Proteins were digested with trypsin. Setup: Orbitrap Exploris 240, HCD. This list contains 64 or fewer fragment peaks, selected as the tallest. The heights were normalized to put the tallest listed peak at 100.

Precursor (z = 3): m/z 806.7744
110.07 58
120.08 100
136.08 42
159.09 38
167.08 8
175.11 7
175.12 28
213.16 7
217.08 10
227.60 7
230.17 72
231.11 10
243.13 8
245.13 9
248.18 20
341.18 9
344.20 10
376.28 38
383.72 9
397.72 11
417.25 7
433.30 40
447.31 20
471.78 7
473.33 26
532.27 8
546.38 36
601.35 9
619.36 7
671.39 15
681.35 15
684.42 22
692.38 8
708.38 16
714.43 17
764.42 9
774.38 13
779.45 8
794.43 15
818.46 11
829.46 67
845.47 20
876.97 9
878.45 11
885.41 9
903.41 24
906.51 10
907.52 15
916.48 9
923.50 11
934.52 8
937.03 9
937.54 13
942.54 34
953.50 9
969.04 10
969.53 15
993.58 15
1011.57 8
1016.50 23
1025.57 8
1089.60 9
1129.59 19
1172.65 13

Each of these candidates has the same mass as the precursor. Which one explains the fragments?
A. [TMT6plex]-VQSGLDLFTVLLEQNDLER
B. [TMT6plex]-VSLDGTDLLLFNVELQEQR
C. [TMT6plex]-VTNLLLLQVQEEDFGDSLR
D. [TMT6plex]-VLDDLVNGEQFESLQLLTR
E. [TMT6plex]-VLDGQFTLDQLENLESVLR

Answer: A
The number of matched b and y ions is 12 for A, 1 for B, 1 for C, 1 for D and 1 for E.

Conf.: very strong
Peak assignments:
- imm. F, 120.08
- whole tag, 230.17
- b6, 829.46
- b7, 942.54
- y1, 175.12
- y7, 903.41
- y8, 1016.50
- y9, 1129.59
- b5, 714.43
- y6, 774.38
- b9-H2O, 1172.65
- b8, 1089.60
- b4, 601.35
- y7-H2O, 885.41
- y4, 532.27
- y3, 417.25